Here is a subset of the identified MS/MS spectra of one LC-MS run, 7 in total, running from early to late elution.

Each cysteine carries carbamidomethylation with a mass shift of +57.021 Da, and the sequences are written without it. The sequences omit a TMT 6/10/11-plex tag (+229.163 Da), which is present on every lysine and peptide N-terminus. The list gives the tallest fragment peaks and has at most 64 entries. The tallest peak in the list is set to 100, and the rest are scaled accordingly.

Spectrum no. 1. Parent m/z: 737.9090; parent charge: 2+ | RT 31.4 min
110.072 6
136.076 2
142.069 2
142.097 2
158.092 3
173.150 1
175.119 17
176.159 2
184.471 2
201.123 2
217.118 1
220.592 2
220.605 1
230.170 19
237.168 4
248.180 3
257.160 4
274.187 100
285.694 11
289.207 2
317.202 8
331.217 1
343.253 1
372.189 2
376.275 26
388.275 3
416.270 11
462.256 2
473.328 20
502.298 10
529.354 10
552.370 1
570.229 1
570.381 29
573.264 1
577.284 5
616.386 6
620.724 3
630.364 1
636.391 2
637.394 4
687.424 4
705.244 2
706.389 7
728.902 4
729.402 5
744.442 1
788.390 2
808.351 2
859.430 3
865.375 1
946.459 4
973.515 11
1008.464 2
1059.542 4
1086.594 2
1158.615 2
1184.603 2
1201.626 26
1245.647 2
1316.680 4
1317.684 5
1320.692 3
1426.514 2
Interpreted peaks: y1 +R = 175.119; y2 +V = 274.187; y4 +LD = 502.298; y7 +GND = 788.390; y8 +A = 859.430; y9 +S = 946.459; y10 +L = 1059.542; y11 +V = 1158.615; b1 +S = 317.202; b2 +V = 416.270; b3 +L = 529.354; b4 +S = 616.386; b5 +A = 687.424; b6 +G = 744.442; b8 +ND = 973.515; b9 +L = 1086.594; b10 +D = 1201.626; y1-NH3 = 158.092; y2-NH3 = 257.160; y3-NH3 = 372.189; b10-NH3 = 1184.603; a1 = 289.207; a2 = 388.275; parent-H2O^2 = 728.902; int(LS) = 201.123; whole tag = 230.170; parent-H2O^2 M+1 = 729.402
Sequence: SVLSAGNDLDVR, very high
Error: +3.0 ppm
Bonds covered: 10 of 11

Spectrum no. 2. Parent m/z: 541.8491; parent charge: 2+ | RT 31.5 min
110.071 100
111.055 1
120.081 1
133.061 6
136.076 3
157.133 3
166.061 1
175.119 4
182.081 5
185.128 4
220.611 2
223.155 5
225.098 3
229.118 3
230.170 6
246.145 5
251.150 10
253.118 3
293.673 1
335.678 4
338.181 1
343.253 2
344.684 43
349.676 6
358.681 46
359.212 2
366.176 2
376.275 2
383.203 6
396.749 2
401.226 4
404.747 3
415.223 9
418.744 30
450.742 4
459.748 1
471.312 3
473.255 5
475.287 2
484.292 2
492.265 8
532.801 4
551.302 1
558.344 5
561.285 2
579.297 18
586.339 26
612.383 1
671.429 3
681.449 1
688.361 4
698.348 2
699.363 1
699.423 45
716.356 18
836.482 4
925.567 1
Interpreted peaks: y1 +R = 175.119; y5 = 612.383; b1 +L = 343.253; b2 +Q = 471.312; b4 +PI = 681.449; whole tag = 230.170
Sequence: LQPILNR, high
Error: +2.4 ppm
Bonds covered: 4 of 6

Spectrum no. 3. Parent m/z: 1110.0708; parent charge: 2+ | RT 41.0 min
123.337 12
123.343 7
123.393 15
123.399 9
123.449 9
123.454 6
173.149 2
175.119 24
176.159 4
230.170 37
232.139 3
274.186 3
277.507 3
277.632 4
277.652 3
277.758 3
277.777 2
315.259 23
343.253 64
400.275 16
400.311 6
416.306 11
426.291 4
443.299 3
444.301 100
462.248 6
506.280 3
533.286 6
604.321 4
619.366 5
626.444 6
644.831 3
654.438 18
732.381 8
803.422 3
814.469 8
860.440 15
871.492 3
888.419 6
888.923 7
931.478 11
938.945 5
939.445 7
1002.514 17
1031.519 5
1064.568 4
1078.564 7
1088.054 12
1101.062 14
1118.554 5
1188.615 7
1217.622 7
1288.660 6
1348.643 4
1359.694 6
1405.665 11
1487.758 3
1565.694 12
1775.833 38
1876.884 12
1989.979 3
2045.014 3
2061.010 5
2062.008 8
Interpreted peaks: y1 +R = 175.119; y2 +V = 274.186; y4 +GM = 462.248; y5 +A = 533.286; y6 +A = 604.321; y8 +GA = 732.381; y9 +A = 803.422; y10 +G = 860.440; y11 +A = 931.478; y12 +A = 1002.514; y14 +SV = 1188.615; y15 +C = 1348.643; y16 +G = 1405.665; y17 +C = 1565.694; y19 +PI = 1775.833; y19^2 = 888.419; y20 +T = 1876.884; y20^2 = 938.945; b1 +L = 343.253; b2 +T = 444.301; b4 +PI = 654.438; b5 +C = 814.469; b6 +G = 871.492; b7 +C = 1031.519; b8 +S = 1118.554; b9 +V = 1217.622; b10 +A = 1288.660; b11 +A = 1359.694; b13 +GA = 1487.758; b20 = 2045.014; b2-H2O = 426.291; a1 = 315.259; a2 = 416.306; a4 = 626.444; parent-H2O^2 = 1101.062; whole tag = 230.170; y19^2 M+1 = 888.923; y20^2 M+1 = 939.445
Sequence: LTPICGCSVAAGAGAAAGMVR, very high
Error: +2.1 ppm
Bonds covered: 17 of 20

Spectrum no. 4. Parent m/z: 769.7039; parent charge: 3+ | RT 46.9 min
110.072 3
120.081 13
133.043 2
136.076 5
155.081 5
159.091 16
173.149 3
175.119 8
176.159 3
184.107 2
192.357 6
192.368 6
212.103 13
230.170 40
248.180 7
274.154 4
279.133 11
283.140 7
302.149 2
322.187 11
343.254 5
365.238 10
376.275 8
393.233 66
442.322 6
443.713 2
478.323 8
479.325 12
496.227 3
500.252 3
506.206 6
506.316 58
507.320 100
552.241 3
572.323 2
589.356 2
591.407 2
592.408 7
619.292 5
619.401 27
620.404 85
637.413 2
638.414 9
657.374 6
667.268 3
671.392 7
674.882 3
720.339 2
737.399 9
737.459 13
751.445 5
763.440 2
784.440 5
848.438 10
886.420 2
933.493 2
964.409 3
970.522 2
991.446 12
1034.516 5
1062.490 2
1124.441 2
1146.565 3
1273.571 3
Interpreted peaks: y1 +R = 175.119; y2 +F = 322.187; y4 +DD = 552.241; y5 +D = 667.268; y8 +PNL = 991.446; y8^2 = 496.227; y9 +A = 1062.490; y11 +PN = 1273.571; b1 +L = 343.254; b2 +V = 442.322; b3 +M[+15.9949] = 589.356; b6 +GSD = 848.438; b7 +W = 1034.516; b6-CH4SO = 784.440; b7-CH4SO = 970.522; Imm-F = 120.081; Imm-W = 159.091; whole tag = 230.170
Sequence: LVM[+15.9949]GSDWPNAPNLDDDFR, high
Error: +2.5 ppm
Bonds covered: 11 of 17

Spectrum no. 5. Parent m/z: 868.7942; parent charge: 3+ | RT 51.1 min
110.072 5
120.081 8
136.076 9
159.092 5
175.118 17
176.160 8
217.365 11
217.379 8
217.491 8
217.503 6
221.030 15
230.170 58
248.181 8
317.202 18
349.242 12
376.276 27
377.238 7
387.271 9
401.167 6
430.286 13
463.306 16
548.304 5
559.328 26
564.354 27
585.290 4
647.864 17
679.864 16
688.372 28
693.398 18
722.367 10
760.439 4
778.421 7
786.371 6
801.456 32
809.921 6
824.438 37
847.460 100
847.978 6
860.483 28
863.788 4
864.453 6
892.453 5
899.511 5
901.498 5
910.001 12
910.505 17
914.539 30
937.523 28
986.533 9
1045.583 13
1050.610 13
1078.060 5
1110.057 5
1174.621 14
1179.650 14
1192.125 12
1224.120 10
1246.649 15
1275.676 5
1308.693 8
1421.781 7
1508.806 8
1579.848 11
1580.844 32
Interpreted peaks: y1 +R = 175.118; y3 +LV = 387.271; y6 +MIE = 760.439; y8 +PE = 986.533; y10 +PY = 1246.649; y13^2 +QSK = 910.001; b1 +F = 377.238; b4 +M[+15.9949]FD = 786.371; b7^2 +QSK = 679.864; b9^2 +PY = 809.921; b4-CH4SO = 722.367; a1 = 349.242; parent-CH4SO^3 = 847.460; Imm-F = 120.081; Imm-Y = 136.076; whole tag = 230.170; y13^2 M+1 = 910.505
Sequence: FM[+15.9949]FDQSKPYPEMIELVR, high
Error: +2.8 ppm
Bonds covered: 7 of 16

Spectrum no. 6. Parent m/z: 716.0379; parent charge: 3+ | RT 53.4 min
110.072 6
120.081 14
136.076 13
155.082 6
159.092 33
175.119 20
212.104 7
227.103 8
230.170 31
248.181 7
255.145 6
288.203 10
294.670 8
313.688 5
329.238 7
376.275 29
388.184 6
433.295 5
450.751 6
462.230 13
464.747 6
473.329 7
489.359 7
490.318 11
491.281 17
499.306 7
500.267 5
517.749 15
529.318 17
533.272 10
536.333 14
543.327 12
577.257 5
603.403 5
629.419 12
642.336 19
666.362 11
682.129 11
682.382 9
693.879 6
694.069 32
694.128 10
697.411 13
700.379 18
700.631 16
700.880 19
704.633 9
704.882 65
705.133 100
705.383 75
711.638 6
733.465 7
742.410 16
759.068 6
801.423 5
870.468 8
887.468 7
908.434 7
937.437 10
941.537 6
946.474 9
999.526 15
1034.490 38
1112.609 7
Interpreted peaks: y1 +R = 175.119; y4 +TGE = 462.230; y5 +D = 577.257; y9 = 937.437; y10 +P = 1034.490; y10^2 = 517.749; b2 +NF = 491.281; b5 +PPG = 742.410; b7 +WA = 999.526; b8 +L = 1112.609; int(PGG) = 212.104; Imm-F = 120.081; Imm-W = 159.092; whole tag = 230.170
Sequence: NFPPGWALPGGFVDTGER, high
Error: +3.4 ppm
Bonds covered: 8 of 17

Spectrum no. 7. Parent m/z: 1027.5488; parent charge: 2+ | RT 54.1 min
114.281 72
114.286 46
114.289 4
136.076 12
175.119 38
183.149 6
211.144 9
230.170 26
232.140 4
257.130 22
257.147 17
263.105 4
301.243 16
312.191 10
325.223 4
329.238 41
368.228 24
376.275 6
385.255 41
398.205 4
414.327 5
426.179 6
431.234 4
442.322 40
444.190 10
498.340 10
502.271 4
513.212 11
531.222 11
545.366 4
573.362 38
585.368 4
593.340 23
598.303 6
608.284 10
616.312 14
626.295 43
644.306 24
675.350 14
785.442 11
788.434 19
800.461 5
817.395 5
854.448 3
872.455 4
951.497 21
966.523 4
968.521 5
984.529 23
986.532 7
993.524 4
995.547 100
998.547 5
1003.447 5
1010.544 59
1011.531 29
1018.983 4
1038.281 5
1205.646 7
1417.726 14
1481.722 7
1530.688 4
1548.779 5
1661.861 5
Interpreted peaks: y1 +R = 175.119; y5 = 593.340; y13 = 1481.722; b1 +V = 329.238; b2 +I = 442.322; b3 +M = 573.362; b5 +PD = 785.442; y11-CH4SO = 1205.646; y13-CH4SO = 1417.726; y14-CH4SO = 1548.779; y15-CH4SO = 1661.861; a1 = 301.243; a2 = 414.327; a3 = 545.366; parent-CH4SO^2 = 995.547; Imm-Y = 136.076; whole tag = 230.170
Sequence: VIMPDSTILM[+15.9949]DYALAR, high
Error: +1.9 ppm
Bonds covered: 6 of 15

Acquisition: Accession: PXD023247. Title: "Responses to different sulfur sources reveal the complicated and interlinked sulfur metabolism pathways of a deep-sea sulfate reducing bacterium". The sample is from Oceanidesulfovibrio marinus. Sample details: run type: fraction series; strain: CS1; material: cells. Proteins were cut into peptides with trypsin. Setup: Q Exactive Plus, HCD.